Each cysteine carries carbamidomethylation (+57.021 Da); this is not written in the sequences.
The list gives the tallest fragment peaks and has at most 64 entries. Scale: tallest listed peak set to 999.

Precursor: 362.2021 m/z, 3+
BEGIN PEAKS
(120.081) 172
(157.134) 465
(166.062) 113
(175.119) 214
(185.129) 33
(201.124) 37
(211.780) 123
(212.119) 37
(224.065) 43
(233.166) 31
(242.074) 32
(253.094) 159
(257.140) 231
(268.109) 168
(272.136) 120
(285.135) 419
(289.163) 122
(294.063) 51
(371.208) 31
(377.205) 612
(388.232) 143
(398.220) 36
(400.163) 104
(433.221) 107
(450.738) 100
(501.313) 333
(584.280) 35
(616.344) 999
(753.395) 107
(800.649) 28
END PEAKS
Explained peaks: y1 175.119 | y2 289.163 | y3 388.232 | y4 501.313 | y5 616.344 | y6 753.395 | y6++ 377.205 | y7++ 450.738 | b2 185.129 | b5 584.280 | y2-NH3 272.136 | y3-NH3 371.208 | a2 157.134 | internal HD 253.094 | internal FH-CO 257.140 | internal FH 285.135 | internal LFH 398.220 | internal FHD 400.163 | imm F 120.081
Candidate: ALFHDIVNR
Conf.: 99%
Elemental formula: C49H77N15O13 | Calculated mass: 1083.5825 Da | Share of listed intensity explained: 85% | Bonds covered: 7 of 8 | Protein match: Ubiquinol oxidase subunit 2 (cyoA, Q57FX2) | Position in protein: 274-282 | Observed mass: 1083.584 Da

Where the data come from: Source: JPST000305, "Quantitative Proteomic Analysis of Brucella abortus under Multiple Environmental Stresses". Species: Brucella abortus. The sample: strain: 104-M; material: cells. Proteolysis was carried out with trypsin. Spectrometer: Q Exactive.